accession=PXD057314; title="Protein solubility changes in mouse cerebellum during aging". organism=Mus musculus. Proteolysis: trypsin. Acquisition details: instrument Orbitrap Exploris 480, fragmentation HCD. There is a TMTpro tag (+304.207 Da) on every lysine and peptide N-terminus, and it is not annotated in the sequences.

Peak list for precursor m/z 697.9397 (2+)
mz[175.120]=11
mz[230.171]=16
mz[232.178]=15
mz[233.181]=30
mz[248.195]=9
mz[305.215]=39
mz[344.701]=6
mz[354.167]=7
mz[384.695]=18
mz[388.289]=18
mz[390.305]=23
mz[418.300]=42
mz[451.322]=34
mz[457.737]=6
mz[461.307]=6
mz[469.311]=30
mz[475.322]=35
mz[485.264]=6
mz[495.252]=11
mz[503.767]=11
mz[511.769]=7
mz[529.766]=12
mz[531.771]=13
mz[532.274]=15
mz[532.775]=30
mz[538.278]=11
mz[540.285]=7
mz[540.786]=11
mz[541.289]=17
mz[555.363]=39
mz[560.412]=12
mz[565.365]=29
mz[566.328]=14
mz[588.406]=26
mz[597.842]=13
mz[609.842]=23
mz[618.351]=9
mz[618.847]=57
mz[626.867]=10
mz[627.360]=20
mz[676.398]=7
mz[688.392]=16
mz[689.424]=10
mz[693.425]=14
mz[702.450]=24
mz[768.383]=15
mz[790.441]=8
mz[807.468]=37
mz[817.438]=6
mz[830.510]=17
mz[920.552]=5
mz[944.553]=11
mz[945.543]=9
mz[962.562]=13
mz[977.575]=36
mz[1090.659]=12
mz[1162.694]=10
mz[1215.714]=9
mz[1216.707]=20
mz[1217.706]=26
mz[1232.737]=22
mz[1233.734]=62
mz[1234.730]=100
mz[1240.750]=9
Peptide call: LGINQNK - 99%
Modified residues: only the fixed ones
Cleavages seen: 6 of 6
From protein: Sodium/hydrogen exchanger 3 (Slc9a3, G3X939)
Residues: 665-671
Species: Mus musculus
Stretches of unproven order: none
Fragment assignments:
418.300: b1
305.215: intact tag
807.468: y4
977.575: y6
475.322: b2
451.322: y1
565.365: y2
588.406: b3
702.450: b4
390.305: a1
830.510: b5
693.425: y3
560.412: a3
944.553: b6
689.424: precursor-NH3++
790.441: y4-NH3
676.398: y3-NH3
920.552: y5